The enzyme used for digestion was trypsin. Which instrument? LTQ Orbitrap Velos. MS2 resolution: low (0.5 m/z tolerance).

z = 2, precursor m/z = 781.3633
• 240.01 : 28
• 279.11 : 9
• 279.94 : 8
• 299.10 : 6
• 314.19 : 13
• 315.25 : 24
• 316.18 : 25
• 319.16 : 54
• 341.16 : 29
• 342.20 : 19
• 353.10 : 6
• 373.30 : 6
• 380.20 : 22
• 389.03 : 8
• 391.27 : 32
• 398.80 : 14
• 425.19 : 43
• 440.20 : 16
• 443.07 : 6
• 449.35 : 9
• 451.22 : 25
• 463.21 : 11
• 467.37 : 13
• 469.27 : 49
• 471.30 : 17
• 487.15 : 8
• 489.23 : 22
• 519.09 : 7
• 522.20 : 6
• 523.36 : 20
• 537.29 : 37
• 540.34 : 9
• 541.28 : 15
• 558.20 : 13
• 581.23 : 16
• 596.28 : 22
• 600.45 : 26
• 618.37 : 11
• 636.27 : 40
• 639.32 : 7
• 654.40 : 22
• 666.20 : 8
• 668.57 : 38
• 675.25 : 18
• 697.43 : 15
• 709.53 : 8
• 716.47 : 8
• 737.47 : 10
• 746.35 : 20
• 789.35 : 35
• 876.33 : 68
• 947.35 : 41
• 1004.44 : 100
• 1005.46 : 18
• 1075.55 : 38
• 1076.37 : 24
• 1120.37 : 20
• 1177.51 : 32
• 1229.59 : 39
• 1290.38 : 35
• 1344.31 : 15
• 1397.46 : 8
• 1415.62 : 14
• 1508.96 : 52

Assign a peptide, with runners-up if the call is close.
1) DAGAATAGASNGEEAAAK, 0.99

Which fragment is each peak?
{"315.25": "b4", "469.27": "b6-H2O", "471.30": "y5-H2O", "487.15": "b6", "489.23": "y5", "540.34": "b7-H2O", "558.20": "b7", "618.37": "y6", "675.25": "y7", "789.35": "y8", "876.33": "y9", "947.35": "y10", "1004.44": "y11", "1005.46": "y11 M+1", "1075.55": "y12", "1076.37": "y12 M+1", "1344.31": "b16", "1397.46": "b17-H2O", "1415.62": "b17"}

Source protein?
Nucleosome assembly protein (NAP), putative (LDBPK_201330, A0A3Q8IAW7), residues 258 to 275.

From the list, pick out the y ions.
y5, y6, y7, y8, y9, y10, y11 and y12.

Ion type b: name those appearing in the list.
b4, b6, b7, b16 and b17.